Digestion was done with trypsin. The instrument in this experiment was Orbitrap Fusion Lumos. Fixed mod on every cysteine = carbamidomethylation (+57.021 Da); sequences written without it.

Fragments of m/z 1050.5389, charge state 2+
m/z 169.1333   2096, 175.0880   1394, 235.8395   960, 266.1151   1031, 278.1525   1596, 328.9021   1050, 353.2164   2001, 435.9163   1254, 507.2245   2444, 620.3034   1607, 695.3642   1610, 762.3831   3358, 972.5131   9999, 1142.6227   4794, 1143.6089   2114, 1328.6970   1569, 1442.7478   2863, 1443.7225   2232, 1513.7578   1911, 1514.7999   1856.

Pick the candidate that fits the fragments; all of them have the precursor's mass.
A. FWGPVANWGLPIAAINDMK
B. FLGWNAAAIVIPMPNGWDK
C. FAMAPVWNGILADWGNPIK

The answer is A.

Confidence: 99%
Assignments:
972.5131,y9+
1142.6227,y11+
762.3831,y7+
1442.7478,y13+
507.2245,y4+
353.2164,internal-PIAA
1513.7578,y14+
620.3034,y5+
278.1525,y2+
1328.6970,y12+